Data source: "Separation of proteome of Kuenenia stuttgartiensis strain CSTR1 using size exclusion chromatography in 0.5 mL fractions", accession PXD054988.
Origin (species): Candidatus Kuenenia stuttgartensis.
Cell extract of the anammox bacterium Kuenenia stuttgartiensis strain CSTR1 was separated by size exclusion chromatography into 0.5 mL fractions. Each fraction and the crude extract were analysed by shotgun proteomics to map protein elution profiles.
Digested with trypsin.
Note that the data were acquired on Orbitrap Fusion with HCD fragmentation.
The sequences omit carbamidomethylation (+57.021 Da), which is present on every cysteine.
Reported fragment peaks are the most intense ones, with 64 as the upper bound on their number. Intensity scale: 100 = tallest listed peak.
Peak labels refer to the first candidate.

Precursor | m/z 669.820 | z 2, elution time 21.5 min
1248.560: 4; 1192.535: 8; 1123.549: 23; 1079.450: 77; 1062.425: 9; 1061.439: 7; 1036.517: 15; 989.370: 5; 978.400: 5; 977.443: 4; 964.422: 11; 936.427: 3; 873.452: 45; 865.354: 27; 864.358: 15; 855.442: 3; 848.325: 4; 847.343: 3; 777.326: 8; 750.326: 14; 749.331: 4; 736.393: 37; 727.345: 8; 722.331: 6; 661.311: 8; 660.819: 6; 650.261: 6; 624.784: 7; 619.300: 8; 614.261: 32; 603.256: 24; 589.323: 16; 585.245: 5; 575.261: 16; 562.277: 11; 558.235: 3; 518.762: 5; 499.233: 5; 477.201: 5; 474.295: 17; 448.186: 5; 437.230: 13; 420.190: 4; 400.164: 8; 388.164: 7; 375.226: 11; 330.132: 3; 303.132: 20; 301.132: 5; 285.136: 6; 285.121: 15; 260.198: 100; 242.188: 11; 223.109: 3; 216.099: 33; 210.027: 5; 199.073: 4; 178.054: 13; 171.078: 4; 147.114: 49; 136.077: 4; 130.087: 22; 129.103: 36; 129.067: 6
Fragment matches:
- y(1), 147.114
- y(2), 260.198
- y(3), 375.226
- y(4), 474.295
- y(5), 589.323
- y(6), 736.393
- y(7), 873.452
- y(7)^2+, 437.230
- y(8), 1036.517
- y(8)^2+, 518.762
- y(9), 1123.549
- y(9)^2+, 562.277
- y(10)^2+, 619.300
- b(2), 216.099
- b(3), 303.132
- b(5), 603.256
- b(6), 750.326
- b(7), 865.354
- b(8), 964.422
- b(9), 1079.450
- b(10), 1192.535
- y(1)-H2O, 129.103
- y(1)-NH3, 130.087
- y(2)-H2O, 242.188
- y(7)-H2O, 855.442
- b(2)-NH3, 199.073
- b(3)-H2O, 285.121
- b(4)-H2O, 448.186
- b(5)-H2O, 585.245
- b(7)-H2O, 847.343
- b(7)-NH3, 848.325
- b(9)-H2O, 1061.439
- b(9)-NH3, 1062.425
- a(5), 575.261
- a(6), 722.331
- a(8), 936.427
- precursor-H2O^2+, 660.819
- precursor-NH3^2+, 661.311
- int HF, 285.136
- int YH, 301.132
- int DVD, 330.132
- int SYH, 388.164
- int HFD, 400.164
- int FDVD, 477.201
- int HFDV, 499.233
- Y immonium, 136.077
Matches:
1. TNSYHFDVDLK, 99%
Matched intensity: 85%; From protein: Large ribosomal subunit protein uL23 (rplW, Q1Q136); Protein positions: 23-33; Residues whose order the peaks leave open: none